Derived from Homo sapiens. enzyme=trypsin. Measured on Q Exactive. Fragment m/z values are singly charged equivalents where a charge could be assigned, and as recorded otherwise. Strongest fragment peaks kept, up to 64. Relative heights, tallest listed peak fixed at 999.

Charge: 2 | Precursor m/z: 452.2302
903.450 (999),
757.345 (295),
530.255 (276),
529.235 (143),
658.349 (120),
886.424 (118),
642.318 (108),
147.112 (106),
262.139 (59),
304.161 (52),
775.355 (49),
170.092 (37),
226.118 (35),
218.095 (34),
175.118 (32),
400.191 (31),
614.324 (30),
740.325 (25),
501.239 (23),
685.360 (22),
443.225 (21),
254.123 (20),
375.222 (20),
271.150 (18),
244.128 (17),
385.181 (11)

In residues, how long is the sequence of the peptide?
7 residues.

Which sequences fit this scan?
NREELDK
Posterior probability: 99%

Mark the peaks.
* 903.45 = p
* 757.35 = b(6)
* 529.24 = b(4)
* 642.32 = b(5)
* 147.11 = y(1)
* 262.14 = y(2)
* 400.19 = b(3)
* 614.32 = a(5)
* 740.33 = b(6)-NH3
* 501.24 = a(4)
* 443.23 = p-H2O++
* 254.12 = b(2)-NH3
* 375.22 = y(3)
* 271.15 = b(2)
* 244.13 = y(2)-H2O

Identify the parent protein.
Keratin, type I cytoskeletal 18 (KRT18, P05783), residues 263 to 269; it is shared, with other genes numbering 1.

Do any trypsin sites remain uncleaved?
1 in total, after R2.